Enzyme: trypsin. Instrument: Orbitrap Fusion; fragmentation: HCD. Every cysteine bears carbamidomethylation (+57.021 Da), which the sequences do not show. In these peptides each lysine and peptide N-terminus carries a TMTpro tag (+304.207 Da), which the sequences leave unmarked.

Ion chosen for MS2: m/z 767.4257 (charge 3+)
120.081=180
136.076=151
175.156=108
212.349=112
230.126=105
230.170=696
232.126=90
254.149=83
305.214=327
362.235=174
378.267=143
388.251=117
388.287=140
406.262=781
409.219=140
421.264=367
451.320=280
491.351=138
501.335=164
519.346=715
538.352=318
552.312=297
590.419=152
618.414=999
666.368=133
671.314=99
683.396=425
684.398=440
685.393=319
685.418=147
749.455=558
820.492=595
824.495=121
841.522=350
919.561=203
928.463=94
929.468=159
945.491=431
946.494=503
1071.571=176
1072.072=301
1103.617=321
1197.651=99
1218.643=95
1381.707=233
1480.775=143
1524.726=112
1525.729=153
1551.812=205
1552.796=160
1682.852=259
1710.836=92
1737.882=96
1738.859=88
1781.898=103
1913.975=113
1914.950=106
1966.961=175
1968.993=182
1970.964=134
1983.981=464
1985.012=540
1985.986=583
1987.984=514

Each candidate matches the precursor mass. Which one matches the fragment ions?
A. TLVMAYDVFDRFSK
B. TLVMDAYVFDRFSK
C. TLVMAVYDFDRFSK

Answer: C, TLVMAVYDFDRFSK.

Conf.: 0.99
Ion assignments: Imm-F at 120.081; Imm-Y at 136.076; intact tag at 305.214; a1 at 378.267; b1 at 406.262; y4 2+ at 421.264; y1 at 451.320; a2 at 491.351; b2-H2O at 501.335; b2 at 519.346; y2 at 538.352; y6 2+ at 552.312; a3 at 590.419; b3 at 618.414; y3 at 685.418; b4 at 749.455; b5 at 820.492; y4-NH3 at 824.495; y4 at 841.522; b6 at 919.561; y6 at 1103.617; b8 at 1197.651; y7 at 1218.643; y8 at 1381.707; y9 at 1480.775; y10 at 1551.812; y11 at 1682.852